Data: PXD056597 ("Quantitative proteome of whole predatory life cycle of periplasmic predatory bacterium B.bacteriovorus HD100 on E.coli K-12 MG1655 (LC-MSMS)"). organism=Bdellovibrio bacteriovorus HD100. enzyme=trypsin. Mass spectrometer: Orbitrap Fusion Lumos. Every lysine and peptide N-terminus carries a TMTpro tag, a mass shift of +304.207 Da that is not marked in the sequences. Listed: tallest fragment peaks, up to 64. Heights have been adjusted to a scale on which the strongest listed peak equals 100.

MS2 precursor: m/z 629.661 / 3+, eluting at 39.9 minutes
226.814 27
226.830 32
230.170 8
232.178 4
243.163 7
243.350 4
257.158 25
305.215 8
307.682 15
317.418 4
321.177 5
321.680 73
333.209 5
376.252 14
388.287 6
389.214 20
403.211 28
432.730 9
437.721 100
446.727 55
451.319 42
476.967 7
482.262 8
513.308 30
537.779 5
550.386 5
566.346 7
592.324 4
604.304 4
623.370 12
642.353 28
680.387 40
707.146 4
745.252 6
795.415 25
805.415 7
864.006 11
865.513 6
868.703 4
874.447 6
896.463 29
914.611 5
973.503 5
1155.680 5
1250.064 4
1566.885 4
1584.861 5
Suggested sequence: AHEYSVTDGGDK - 99%
Monoisotopic mass: 1885.9667 Da
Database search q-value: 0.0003
Protein: PtrB protein (ptrB, Q6MII2)
Residues: 285-296
Taxon: Bdellovibrio bacteriovorus
Fragment ions: 257.158 [b2^2]; 305.215 [tag ion]; 321.680 [b3^2]; 376.252 [b1]; 403.211 [b4^2]; 437.721 [b5-H2O^2]; 446.727 [b5^2]; 451.319 [y1]; 513.308 [b2]; 537.779 [b7-H2O^2]; 566.346 [y2]; 604.304 [b8^2]; 623.370 [y3]; 642.353 [b3]; 680.387 [y4]; 795.415 [y5]; 805.415 [b4]; 896.463 [y6]; 973.503 [b6-H2O]